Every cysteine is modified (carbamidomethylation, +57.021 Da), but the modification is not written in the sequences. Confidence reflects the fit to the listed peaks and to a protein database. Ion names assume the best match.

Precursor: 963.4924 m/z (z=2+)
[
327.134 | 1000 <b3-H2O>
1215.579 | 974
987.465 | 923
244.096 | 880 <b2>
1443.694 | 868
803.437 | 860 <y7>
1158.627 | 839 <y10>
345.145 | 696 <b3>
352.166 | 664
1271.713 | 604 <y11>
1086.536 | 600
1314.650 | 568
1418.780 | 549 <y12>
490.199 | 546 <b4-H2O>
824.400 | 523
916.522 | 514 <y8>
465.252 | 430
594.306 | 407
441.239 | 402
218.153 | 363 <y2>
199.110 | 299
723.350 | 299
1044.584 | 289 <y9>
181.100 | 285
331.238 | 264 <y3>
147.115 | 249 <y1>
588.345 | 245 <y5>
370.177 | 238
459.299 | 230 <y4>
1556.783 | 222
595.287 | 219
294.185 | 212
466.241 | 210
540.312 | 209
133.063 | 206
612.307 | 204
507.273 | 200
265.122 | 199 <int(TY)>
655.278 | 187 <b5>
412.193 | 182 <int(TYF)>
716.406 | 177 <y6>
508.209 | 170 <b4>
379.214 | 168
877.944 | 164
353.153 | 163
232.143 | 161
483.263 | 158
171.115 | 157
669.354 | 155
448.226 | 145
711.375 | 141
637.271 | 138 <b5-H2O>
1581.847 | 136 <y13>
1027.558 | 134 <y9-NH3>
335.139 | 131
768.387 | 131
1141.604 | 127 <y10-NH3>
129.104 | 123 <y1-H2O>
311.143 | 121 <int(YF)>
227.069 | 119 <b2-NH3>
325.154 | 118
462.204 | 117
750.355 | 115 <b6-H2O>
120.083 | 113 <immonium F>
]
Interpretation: DQTYFLNQLSQEQLAK (prob. 0.90)
Modifications: none; Calculated monoisotopic mass: 1924.9531 Da; Precursor mass error: +8.9 ppm; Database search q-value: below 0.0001; Source protein: tRNA-specific 2-thiouridylase MnmA (mnmA, A0A5F0N084); Species: Carnobacterium divergens; Order not shown by the fragments: D1-Q2
Probable co-eluting peptide: GNPTIEVEVYTESGAFGR, 2+, precursor 963.48. Ions: 232.143 (y2), 370.177 (b4), 379.214 (y3), 483.263 (b5), 507.273 (y5), 594.306 (y6), 612.307 (b6), 711.375 (b7), 723.350 (y7), 824.400 (y8), 987.465 (y9), 1086.536 (y10), 1215.579 (y11), 1314.650 (y12), 1443.694 (y13), 1556.783 (y14)

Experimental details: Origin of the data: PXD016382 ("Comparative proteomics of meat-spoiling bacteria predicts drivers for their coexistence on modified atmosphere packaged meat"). Sample conditions: material: bacterial cells; medium: meat simulation medium; time: exponential growth phase. The proteins underwent trypsin digestion. Acquisition details: instrument Q Exactive HF-X, fragmentation HCD.